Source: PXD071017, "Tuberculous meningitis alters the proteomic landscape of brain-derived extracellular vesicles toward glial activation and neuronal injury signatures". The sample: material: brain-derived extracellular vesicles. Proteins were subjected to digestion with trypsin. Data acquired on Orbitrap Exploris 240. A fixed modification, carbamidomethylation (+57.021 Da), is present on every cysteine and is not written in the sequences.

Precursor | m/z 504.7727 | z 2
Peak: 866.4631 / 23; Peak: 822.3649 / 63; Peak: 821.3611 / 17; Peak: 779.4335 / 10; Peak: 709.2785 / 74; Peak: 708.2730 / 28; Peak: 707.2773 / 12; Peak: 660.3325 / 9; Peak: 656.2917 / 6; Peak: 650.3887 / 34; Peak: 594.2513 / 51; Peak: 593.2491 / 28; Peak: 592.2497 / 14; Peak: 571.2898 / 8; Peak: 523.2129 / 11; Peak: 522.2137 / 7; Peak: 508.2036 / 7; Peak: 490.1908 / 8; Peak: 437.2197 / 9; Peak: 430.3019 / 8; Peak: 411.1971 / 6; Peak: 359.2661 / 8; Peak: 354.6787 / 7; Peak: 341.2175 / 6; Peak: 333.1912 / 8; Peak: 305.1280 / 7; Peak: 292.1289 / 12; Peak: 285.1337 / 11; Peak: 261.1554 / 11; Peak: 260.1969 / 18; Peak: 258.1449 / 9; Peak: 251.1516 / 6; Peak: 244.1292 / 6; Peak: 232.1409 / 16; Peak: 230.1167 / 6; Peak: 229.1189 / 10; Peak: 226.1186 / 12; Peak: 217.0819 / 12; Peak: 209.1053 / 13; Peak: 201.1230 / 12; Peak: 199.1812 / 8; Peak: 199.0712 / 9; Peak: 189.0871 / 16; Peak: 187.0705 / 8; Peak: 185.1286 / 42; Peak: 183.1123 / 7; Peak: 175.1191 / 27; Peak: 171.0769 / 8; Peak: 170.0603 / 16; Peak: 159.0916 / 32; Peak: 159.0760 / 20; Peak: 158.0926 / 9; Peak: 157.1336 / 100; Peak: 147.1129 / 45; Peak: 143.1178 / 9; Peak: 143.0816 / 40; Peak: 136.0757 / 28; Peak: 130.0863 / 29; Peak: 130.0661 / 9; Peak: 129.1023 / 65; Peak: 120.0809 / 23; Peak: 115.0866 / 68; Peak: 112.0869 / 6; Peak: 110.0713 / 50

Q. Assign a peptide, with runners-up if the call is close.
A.
* AASEGYAVLK	99%

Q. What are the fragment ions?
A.
y(1) 147.1129
y(2) 260.1969
y(3) 359.2661
y(4) 430.3019
y(6) 650.3887
y(7) 779.4335
y(8) 866.4631
b(2) 143.0816
b(3) 230.1167
y(1)-H2O 129.1023
y(1)-NH3 130.0863
a(2) 115.0866
int(GYA) 292.1289
immonium Y 136.0757